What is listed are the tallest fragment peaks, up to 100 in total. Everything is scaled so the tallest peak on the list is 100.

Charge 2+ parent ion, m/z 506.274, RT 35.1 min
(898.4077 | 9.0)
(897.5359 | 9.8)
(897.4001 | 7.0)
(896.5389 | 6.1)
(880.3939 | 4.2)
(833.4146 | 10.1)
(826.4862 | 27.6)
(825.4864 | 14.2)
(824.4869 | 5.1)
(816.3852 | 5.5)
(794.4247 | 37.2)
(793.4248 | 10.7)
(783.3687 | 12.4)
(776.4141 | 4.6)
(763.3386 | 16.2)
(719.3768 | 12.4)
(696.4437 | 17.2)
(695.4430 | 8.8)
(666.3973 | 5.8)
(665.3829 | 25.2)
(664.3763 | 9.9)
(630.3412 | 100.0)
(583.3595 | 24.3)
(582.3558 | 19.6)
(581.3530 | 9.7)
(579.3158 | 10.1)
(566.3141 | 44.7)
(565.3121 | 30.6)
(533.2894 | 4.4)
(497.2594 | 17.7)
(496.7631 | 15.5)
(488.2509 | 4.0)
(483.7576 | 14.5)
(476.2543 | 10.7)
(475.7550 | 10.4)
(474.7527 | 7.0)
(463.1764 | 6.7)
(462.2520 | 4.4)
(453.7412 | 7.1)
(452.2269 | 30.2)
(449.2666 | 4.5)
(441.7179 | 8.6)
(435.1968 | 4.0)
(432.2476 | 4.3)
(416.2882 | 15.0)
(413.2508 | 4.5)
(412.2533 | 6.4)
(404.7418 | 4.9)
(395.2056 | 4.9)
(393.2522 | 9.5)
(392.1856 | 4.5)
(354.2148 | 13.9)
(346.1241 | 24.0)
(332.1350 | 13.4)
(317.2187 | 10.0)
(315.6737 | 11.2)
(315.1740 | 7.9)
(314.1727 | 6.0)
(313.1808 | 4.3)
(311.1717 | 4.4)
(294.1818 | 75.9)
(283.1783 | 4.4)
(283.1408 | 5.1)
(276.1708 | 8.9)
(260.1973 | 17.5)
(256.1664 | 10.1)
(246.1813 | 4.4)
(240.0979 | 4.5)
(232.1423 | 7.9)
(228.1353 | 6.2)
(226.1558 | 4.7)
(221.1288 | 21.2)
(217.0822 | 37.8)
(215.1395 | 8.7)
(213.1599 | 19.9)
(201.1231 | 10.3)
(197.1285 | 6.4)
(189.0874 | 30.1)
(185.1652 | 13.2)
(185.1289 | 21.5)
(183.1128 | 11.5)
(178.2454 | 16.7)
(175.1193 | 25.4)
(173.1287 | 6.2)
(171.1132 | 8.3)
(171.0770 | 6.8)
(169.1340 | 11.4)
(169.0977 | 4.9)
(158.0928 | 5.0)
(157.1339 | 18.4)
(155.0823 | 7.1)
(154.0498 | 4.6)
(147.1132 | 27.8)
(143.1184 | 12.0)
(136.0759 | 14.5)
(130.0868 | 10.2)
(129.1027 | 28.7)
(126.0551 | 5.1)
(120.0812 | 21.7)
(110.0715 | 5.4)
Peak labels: 175.12 (y1 +R); 232.14 (y2 +G); 462.25 (y4 +VM); 533.29 (y5 +A); 630.34 (y6 +P); 315.67 (y6^2); 283.14 (b4); 158.09 (a3)
Assignment: AGGPVPAVMGR (0.90)
Modified residues: none
Chemical formula: C43H74N14O12S
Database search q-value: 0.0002
Precursor neutral mass: 1010.533 Da
Residues the ladder does not order: A1-P4, V8-M9
Probable second peptide in the scan: SEEVLGYGR, 2+, precursor 505.25. Ions: 217.08 (b2); 346.12 (b3); 395.21 (y3); 452.23 (y4); 565.31 (y5); 664.38 (y6); 793.42 (y7)

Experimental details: Sampled organism(s): Moorella thermoacetica ATCC 39073. Conditions of this sample: strain: ATCC 39073. Protease for the digest: trypsin. The fragmentation method was HCD, and the measurements were made on Orbitrap Fusion Lumos.